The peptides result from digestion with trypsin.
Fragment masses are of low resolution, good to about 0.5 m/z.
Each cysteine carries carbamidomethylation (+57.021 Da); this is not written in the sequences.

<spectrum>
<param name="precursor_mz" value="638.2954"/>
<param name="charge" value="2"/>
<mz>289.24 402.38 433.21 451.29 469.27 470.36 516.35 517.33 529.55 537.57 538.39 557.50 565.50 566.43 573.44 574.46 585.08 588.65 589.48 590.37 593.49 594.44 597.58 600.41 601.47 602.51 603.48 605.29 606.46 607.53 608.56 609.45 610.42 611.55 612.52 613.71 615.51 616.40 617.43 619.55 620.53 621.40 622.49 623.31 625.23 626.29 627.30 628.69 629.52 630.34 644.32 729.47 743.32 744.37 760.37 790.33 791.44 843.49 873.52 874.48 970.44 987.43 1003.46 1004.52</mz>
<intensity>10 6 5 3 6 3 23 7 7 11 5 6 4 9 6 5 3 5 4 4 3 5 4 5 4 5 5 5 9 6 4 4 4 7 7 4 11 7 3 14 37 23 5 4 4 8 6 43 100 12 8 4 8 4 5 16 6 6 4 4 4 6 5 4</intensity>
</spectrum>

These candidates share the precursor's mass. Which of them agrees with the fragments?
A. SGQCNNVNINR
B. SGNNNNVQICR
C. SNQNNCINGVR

A
Matched b and y fragment ions: 13 for A, 3 for B and 2 for C.

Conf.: 99%
Labelled peaks:
y2: 289.24
y3: 402.38
y4: 516.35
y5: 615.51
y6: 729.47
y7: 843.49
y8: 1003.46
y9^2+: 566.43
b4: 433.21
b7: 760.37
b8: 874.48
b9: 987.43
b6-NH3: 644.32
b7-NH3: 743.32
b9-NH3: 970.44
p-H2O^2+: 629.52
y4 iso1: 517.33
b7-NH3 iso1: 744.37
y8 iso1: 1004.52